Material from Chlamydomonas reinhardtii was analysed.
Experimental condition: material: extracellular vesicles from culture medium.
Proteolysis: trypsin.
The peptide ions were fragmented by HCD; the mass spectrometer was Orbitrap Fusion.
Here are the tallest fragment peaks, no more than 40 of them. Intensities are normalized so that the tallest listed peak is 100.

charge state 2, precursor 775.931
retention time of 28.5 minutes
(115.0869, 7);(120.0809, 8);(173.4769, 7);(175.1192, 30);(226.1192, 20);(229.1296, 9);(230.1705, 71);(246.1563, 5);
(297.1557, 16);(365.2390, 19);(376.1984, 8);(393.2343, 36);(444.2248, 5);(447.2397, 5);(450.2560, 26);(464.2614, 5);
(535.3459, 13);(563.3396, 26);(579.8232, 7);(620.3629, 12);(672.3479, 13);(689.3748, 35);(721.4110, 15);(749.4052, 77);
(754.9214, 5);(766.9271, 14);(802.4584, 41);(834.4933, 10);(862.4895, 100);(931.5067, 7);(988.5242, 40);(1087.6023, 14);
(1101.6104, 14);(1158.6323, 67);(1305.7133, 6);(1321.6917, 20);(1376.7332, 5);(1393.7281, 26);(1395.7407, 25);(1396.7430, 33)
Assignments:
- b6, 862.4895
- b5, 749.4052
- tag ion, 230.1705
- b9, 1158.6323
- y7, 802.4584
- y9, 988.5242
- b1, 393.2343
- y6, 689.3748
- y1, 175.1192
- b2, 450.2560
- b3, 563.3396
- int(PQ), 226.1192
- a1, 365.2390
- int(PQA), 297.1557
- a5, 721.4110
- y10, 1101.6104
- p-H2O^2, 766.9271
- b8, 1087.6023
- a3, 535.3459
- y6-NH3, 672.3479
- b4, 620.3629
- a6, 834.4933
- y2-NH3, 229.1296
- y3-NH3, 376.1984
- immonium F, 120.0809
- y8, 931.5067
- y11^2, 579.8232
- b10, 1305.7133
- b11, 1376.7332
- y4, 464.2614
- y2, 246.1563
- int(PQAF), 444.2248
- y4-NH3, 447.2397
Suggested sequence: (tmt)-YGLGELPQAFAR
Confidence in the match: 99%
Modified residues: a TMT 6/10/11-plex tag on the N-terminus; Calculated mass: 1549.8456 Da; Matched intensity: 87%; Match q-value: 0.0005; From protein: Guanosine nucleotide diphosphate dissociation inhibitor (CHLRE_09g388467v5, A8J146); Protein positions: 230-241; Protein's organism: Chlamydomonas reinhardtii; Order not fixed by the main ion series: P7-Q8